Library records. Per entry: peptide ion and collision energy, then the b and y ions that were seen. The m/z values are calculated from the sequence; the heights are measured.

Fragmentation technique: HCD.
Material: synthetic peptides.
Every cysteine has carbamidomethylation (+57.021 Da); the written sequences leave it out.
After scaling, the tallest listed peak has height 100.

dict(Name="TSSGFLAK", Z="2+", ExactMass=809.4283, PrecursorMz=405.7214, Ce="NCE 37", peaks=[
    (147.113,52,"y1"),
    (189.087,32,"b2"),
    (218.150,100,"y2"),
    (331.234,52,"y3"),
    (478.302,15,"y4"),
    (535.324,24,"y5"),
    (622.356,42,"y6"),
    (709.388,24,"y7")
])

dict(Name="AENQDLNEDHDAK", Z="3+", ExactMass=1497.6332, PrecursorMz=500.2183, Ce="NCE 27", peaks=[
    (147.113,4,"y1"),
    (201.087,46,"b2"),
    (218.150,25,"y2"),
    (235.622,1,"y4(2+)"),
    (293.135,2,"y5(2+)"),
    (315.130,4,"b3"),
    (333.177,4,"y3"),
    (357.656,2,"y6(2+)"),
    (414.678,8,"y7(2+)"),
    (443.188,2,"b4"),
    (470.236,7,"y4"),
    (471.220,15,"y8(2+)"),
    (528.733,21,"y9(2+)"),
    (558.215,4,"b5"),
    (585.263,10,"y5"),
    (592.763,16,"y10(2+)"),
    (649.784,100,"y11(2+)"),
    (671.299,1,"b6"),
    (714.305,24,"y6"),
    (785.342,1,"b7"),
    (828.348,16,"y7"),
    (941.432,7,"y8"),
    (1056.459,15,"y9"),
    (1184.518,1,"y10")
])

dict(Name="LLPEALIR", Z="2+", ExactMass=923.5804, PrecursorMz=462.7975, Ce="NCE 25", peaks=[
    (175.119,1,"y1"),
    (227.175,8,"b2"),
    (288.203,1,"y2"),
    (324.228,1,"b3"),
    (349.713,100,"y6(2+)"),
    (401.287,1,"y3"),
    (406.255,1,"y7(2+)"),
    (472.324,6,"y4"),
    (524.308,1,"b5"),
    (601.367,4,"y5"),
    (637.392,1,"b6"),
    (698.420,34,"y6"),
    (750.476,1,"b7"),
    (811.504,1,"y7")
])

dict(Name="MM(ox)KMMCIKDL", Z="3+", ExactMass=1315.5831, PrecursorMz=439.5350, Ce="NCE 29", peaks=[
    (132.102,100,"y1"),
    (247.129,20,"y2"),
    (279.083,13,"b2"),
    (324.673,6,"y5(2+)"),
    (375.224,54,"y3"),
    (407.178,18,"b3"),
    (415.148,2,"b6(2+)"),
    (488.308,25,"y4"),
    (519.761,33,"y8(2+)"),
    (535.738,3,"b8(2+)"),
    (538.219,20,"b4"),
    (593.279,76,"y9(2+)"),
    (648.339,34,"y5"),
    (669.259,3,"b5"),
    (779.379,24,"y6"),
    (829.290,3,"b6"),
    (910.419,19,"y7"),
    (942.374,4,"b7")
])

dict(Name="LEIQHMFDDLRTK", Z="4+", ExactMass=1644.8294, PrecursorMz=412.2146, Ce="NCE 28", peaks=[
    (147.113,4,"y1"),
    (202.634,1,"y3(2+)"),
    (243.134,23,"b2"),
    (248.160,3,"y2"),
    (259.176,100,"y4(2+)"),
    (311.171,1,"b5(2+)"),
    (316.690,18,"y5(2+)"),
    (356.218,1,"b3"),
    (374.203,5,"y6(2+)"),
    (376.692,1,"b6(2+)"),
    (388.194,5,"y9(3+)"),
    (404.262,11,"y3"),
    (430.880,2,"y10(3+)"),
    (447.738,12,"y7(2+)"),
    (468.575,27,"y11(3+)"),
    (484.277,1,"b4"),
    (500.582,3,"b12(3+)"),
    (507.739,1,"b8(2+)"),
    (511.589,8,"y12(3+)"),
    (513.258,16,"y8(2+)"),
    (517.346,20,"y4"),
    (565.253,1,"b9(2+)"),
    (581.787,53,"y9(2+)"),
    (632.373,14,"y5"),
    (645.817,12,"y10(2+)"),
    (702.359,2,"y11(2+)"),
    (747.400,15,"y6"),
    (752.376,1,"b6"),
    (894.468,13,"y7"),
    (899.444,1,"b7"),
    (1025.508,6,"y8"),
    (1162.567,1,"y9")
])

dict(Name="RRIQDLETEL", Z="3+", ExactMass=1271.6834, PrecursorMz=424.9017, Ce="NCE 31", peaks=[
    (132.102,58,"y1"),
    (277.680,6,"b4(2+)"),
    (313.210,4,"b2"),
    (335.193,100,"b5(2+)"),
    (391.735,20,"b6(2+)"),
    (456.257,72,"b7(2+)"),
    (506.780,33,"b8(2+)"),
    (571.302,40,"b9(2+)"),
    (669.379,3,"b5"),
    (911.506,3,"b7")
])